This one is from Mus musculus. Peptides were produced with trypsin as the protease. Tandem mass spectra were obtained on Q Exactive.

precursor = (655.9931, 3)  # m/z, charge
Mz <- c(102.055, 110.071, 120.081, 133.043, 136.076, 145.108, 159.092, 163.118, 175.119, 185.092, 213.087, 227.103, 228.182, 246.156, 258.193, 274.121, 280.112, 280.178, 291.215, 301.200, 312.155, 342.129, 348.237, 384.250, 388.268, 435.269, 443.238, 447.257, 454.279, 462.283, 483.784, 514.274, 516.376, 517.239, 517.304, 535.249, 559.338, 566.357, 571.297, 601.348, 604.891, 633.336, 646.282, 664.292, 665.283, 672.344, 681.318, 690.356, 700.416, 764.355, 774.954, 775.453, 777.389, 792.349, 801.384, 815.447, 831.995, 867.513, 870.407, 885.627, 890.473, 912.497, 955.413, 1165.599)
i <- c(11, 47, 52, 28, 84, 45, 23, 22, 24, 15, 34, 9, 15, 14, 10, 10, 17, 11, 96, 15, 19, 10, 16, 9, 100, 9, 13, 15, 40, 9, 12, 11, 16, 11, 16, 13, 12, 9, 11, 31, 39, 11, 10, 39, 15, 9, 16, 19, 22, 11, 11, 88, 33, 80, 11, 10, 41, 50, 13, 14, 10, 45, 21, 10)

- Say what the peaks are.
  291.215 = y1 +K(+144.10), 454.279 = y2 +Y, 601.348 = y3 +F, 700.416 = y4 +V, 815.447 = y5 +D, 912.497 = y6 +P, 535.249 = b4, 664.292 = b5 +E, 792.349 = b6 +Q, 955.413 = b7 +Y, 517.239 = b4-H2O, 646.282 = b5-H2O, 246.156 = a1, 764.355 = a6, 312.155 = int. VPD, 102.055 = imm(E), 120.081 = imm(F), 136.076 = imm(Y), 145.108 = tag ion

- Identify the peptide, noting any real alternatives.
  {"(+144.10)-ESSSEQYVPDVFYK(+144.10)": 0.99}

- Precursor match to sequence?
  The calculated m/z is 655.9943, so the error is -1.8 ppm.